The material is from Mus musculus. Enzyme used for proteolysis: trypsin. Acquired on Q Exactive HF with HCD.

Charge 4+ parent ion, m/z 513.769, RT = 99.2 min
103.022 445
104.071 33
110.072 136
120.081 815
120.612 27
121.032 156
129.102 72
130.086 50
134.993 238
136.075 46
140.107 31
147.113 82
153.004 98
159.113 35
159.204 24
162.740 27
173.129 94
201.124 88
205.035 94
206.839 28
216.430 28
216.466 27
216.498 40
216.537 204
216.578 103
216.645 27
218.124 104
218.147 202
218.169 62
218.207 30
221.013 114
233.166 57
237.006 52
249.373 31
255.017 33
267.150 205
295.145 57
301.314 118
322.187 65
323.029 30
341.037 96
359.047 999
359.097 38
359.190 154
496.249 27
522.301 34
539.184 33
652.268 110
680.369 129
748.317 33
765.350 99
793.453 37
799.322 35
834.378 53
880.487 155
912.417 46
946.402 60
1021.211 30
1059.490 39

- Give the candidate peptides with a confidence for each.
  FFLGHNDDIISLALHPDK [secure]

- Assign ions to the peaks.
  110.072  H immonium
120.081  F immonium
129.102  y1-H2O+
130.086  y1-NH3+
147.113  y1+
267.150  a2+
295.145  b2+
322.187  int. ALH
359.190  y3+
496.249  y4+
680.369  y6+
793.453  y7+
880.487  y8+
946.402  b8+
1059.490  b9+

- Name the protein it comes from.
  Echinoderm microtubule-associated protein-like 6 (Eml6, Q5SQM0), residues 56 to 73.